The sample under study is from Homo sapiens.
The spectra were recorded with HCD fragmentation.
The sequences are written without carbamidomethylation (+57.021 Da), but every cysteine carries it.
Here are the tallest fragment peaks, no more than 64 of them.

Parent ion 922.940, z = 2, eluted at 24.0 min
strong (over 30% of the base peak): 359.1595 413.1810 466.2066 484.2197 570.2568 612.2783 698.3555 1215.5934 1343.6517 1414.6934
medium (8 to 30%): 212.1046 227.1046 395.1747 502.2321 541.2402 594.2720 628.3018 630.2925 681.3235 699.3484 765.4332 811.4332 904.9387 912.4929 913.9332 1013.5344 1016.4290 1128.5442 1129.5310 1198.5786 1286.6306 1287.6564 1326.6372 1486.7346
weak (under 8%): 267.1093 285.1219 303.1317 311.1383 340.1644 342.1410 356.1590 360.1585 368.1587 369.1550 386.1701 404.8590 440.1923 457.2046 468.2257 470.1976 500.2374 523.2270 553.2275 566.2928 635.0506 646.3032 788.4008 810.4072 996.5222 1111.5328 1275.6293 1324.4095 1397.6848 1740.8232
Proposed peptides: {"GSGTGAAGASDTTIKPNPEN": "99%"}
Modified residues: none
Calculated monoisotopic mass: 1843.8548 Da
Bonds covered: 13 of 19
Neutral mass: 1843.865 Da
Order taken from the database: G1-T4, P16-N17, P18-N20
Explained peaks:
ion	m/z
internal PN	212.1046
internal PE	227.1046
b4-H2O	285.1219
b4	303.1317
b5-H2O	342.1410
y3	359.1595
b5	360.1585
b6-H2O	413.1810
b7-H2O	484.2197
b7	502.2321
b8-H2O	541.2402
y5-NH3	553.2275
y5	570.2568
b9-H2O	612.2783
b9	630.2925
y6-NH3	681.3235
y6	698.3555
y14-NH3²⁺	699.3484
y7	811.4332
y8	912.4929
precursor-H2O²⁺	913.9332
y9-NH3	996.5222
y9	1013.5344
b13-H2O	1016.4290
y10-NH3	1111.5328
y10	1128.5442
b14-H2O	1129.5310
y11-NH3	1198.5786
y11	1215.5934
b15	1275.6293
y12	1286.6306
y13-NH3	1326.6372
y13	1343.6517
y14-NH3	1397.6848
y14	1414.6934
b17	1486.7346